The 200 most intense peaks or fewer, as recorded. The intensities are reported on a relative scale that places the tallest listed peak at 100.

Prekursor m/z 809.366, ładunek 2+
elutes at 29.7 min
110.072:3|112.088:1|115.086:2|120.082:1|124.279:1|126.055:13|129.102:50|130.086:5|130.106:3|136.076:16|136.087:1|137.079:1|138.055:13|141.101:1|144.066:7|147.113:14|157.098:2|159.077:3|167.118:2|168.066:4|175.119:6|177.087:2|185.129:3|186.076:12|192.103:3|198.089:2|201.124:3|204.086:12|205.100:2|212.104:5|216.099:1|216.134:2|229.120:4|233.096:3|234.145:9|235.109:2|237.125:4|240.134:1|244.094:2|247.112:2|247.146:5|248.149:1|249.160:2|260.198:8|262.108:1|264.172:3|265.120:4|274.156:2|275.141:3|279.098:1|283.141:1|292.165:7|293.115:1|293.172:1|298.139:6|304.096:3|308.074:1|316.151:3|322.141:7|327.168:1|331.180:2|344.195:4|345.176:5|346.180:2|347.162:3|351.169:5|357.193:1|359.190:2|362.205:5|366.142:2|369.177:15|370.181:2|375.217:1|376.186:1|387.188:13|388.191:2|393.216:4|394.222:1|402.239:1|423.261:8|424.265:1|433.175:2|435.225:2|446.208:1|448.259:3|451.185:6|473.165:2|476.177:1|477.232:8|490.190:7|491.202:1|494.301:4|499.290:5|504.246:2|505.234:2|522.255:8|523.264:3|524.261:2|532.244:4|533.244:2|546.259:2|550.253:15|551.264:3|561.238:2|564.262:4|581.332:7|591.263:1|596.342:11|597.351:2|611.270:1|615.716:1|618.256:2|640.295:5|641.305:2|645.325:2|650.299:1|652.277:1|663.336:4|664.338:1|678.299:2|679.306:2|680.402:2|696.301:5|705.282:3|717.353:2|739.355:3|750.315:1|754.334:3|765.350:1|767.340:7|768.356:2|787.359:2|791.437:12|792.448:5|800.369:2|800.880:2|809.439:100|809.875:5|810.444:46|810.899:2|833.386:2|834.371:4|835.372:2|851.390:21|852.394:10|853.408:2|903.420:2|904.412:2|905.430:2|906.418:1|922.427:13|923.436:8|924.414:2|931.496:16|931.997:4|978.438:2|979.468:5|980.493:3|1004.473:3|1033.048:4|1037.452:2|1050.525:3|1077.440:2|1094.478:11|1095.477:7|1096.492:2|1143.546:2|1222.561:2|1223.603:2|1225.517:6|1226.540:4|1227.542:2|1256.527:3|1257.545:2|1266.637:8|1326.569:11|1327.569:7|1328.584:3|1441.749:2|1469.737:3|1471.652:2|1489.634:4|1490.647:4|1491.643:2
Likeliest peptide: KYTMGDAPNYDQSK, probability 99%
Formula: C69H104N18O25S | Theoretical neutral mass: 1616.7141 Da | Backbone bonds with an ion: 13 of 13 | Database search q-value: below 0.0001 | Order not fixed by the main ion series: none
Peak annotations: 129.102 is y1-H2O, 851.390 is y7, 136.076 is imm Y, 147.113 is y1, 922.427 is y8, 1094.478 is y10, 1326.569 is y12, 852.394 is y7 M+1, 234.145 is y2, 477.232 is y4, 923.436 is y8 M+1, 1327.569 is y12 M+1, 490.190 is int. PNYD, 292.165 is b2, 1095.477 is y10 M+1, 767.340 is b7, 1225.517 is y11, 345.176 is y3-NH3, 130.086 is y1-NH3, 696.301 is b6, 640.295 is y5, 362.205 is y3, 834.371 is y7-NH3, 344.195 is y3-H2O, 1489.634 is y13, 393.216 is b3, 1490.647 is y13 M+1, 1256.527 is b11, 275.141 is b2-NH3, 264.172 is a2, 130.106 is y1-H2O M+1, 304.096 is int. MGD, 705.282 is int. PNYDQS, 754.334 is y6, 678.299 is b6-H2O, 618.256 is int. PNYDQ, 978.438 is b9, 1037.452 is y9, 274.156 is b2-H2O, 216.134 is y2-H2O, 835.372 is y7-NH3 M+1, 904.412 is y8-H2O, 833.386 is y7-H2O, 1491.643 is y13 M+2, 679.306 is b6-H2O M+1, 800.369 is parent-H2O^2, 1077.440 is y10-NH3, 346.180 is y3-NH3 M+1, 244.094 is int. GDA, 750.315 is b7-NH3, 283.141 is int. APN, 293.172 is b2 M+1, 394.222 is b3 M+1, 376.186 is b3-NH3, 446.208 is int. APNY, 137.079 is imm Y M+1

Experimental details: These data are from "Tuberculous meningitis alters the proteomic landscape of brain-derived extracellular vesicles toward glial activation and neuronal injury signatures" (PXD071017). The sample originates from Oryctolagus cuniculus. The sample: material: brain-derived extracellular vesicles. The peptides result from digestion with trypsin. The measurements were made on Orbitrap Exploris 240.